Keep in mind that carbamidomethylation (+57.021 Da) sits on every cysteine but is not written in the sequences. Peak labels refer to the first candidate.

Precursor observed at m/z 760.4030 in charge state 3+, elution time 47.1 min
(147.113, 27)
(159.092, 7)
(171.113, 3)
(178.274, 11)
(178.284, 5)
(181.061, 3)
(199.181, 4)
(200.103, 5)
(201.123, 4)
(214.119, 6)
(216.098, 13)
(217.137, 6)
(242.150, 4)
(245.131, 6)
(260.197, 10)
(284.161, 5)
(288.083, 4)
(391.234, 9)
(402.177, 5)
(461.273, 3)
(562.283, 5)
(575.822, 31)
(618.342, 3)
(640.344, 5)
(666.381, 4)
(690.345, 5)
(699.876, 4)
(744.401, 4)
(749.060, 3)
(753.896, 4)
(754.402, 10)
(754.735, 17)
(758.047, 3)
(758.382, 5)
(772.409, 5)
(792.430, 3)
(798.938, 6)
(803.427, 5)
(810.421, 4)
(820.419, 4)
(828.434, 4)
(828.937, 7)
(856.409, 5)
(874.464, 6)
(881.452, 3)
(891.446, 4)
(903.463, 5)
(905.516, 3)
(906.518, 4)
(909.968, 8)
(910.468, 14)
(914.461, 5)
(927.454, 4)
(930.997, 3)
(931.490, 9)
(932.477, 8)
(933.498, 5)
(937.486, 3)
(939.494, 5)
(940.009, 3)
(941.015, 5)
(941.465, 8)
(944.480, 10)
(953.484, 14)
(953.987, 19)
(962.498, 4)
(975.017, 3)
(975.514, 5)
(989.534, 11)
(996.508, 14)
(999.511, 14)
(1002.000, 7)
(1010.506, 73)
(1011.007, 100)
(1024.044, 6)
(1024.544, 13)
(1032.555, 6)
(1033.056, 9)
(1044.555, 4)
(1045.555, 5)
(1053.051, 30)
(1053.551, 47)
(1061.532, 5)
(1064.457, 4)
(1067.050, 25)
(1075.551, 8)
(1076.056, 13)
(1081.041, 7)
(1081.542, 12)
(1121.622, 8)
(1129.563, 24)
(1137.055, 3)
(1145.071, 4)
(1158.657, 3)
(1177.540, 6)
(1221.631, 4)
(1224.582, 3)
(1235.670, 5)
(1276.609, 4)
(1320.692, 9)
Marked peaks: y1 (147.11); y2 (260.20); y4 (461.27); y6 (810.42); y7 (881.45); y9²⁺ (575.82); y10²⁺ (640.34); y16²⁺ (1032.56); b2 (216.10); b3 (402.18); b9 (1129.56); b11²⁺ (699.88); b13²⁺ (828.43); b14²⁺ (909.97); b15²⁺ (953.48); b16²⁺ (1010.51); b17²⁺ (1067.05); y14-NH3²⁺ (874.46); y15-NH3²⁺ (931.00); y16-NH3²⁺ (1024.04); b15-H2O²⁺ (944.48); b16-NH3²⁺ (1002.00); precursor-H2O³⁺ (754.40); imm(W) (159.09); precursor-H2O³⁺ isotope (754.74); b13²⁺ isotope (828.94); b14²⁺ isotope (910.47); b15²⁺ isotope (953.99); b16²⁺ isotope (1011.01); y16-NH3²⁺ isotope (1024.54); y16²⁺ isotope (1033.06)
Plausible peptides:
1. SQWISRIEELRAWYSNIK	0.99
PTMs: none
Chemical formula: C104H159N29O29
Mass error: +0.6 ppm
Bonds covered: 11 of 17
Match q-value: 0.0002
Species: Homo sapiens
Neutral mass: 2278.187 Da
Stretches of unproven order: S1-Q2, I4-E8, L10-R11
Likely also present: TSLPPGLPTQELLQIQASQEK (3+, m/z 760.08): y5 (562.28); b7 (666.38); y6 (690.35); y7 (803.43); y8 (931.49)

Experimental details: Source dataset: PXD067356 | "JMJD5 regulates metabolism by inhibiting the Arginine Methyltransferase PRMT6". The study's record names Homo sapiens and Mus musculus. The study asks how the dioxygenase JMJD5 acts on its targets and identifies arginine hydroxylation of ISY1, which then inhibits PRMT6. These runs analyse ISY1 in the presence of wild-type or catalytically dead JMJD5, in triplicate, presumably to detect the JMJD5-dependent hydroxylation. Sample details: genotype: JMJD5 catalytically dead mutant. The peptides come from proteins digested with trypsin. For these measurements the instrument was Orbitrap Fusion Lumos and fragmentation was done by HCD.